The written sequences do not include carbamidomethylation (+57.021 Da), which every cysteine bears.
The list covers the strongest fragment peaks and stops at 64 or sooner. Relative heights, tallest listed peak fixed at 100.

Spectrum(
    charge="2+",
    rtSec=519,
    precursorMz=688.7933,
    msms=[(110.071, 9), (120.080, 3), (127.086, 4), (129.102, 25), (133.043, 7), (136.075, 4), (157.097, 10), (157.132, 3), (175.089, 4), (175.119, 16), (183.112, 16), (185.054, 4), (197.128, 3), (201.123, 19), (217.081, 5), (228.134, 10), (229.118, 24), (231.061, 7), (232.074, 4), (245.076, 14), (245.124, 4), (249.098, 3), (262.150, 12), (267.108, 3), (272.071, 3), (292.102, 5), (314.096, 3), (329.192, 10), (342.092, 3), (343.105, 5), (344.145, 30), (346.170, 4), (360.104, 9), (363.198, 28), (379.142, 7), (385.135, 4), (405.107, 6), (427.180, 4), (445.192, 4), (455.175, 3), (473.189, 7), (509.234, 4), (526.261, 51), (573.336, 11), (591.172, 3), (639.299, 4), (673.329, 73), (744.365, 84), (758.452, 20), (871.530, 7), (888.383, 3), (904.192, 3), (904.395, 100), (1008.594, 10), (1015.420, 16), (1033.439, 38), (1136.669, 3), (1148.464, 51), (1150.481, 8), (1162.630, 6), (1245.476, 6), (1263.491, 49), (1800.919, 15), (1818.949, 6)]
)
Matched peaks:
175.119  y1
262.150  y2
363.198  y3
526.261  y4
673.329  y5
744.365  y6
904.395  y7
1033.439  y8
1148.464  y9
1263.491  y10
229.118  b2
344.145  b3
473.189  b4
245.124  y2-NH3
346.170  y3-NH3
509.234  y4-NH3
1015.420  y8-H2O
1245.476  y10-H2O
455.175  b4-H2O
201.123  a2
445.192  a4
217.081  internal-DE-CO
231.061  internal-DD
232.074  internal-CA
245.076  internal-DE
342.092  internal-DDE-H2O
360.104  internal-DDE
379.142  internal-CAF
405.107  internal-DEC
120.080  Imm-F
133.043  Imm-C(cam)
136.075  Imm-Y
Peptide: LDDECAFYTSR (99%)
Calculated mass: 1375.5714 Da; Precursor mass error: +0.4 ppm; Matched intensity: 76%; Bonds covered: 10 of 10; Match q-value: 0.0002; Precursor neutral mass: 1375.572 Da

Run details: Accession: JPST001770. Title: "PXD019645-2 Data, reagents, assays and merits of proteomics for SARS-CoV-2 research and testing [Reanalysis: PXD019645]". Peptides were generated by digestion with trypsin. Measurements were performed with Orbitrap Fusion Lumos as the instrument.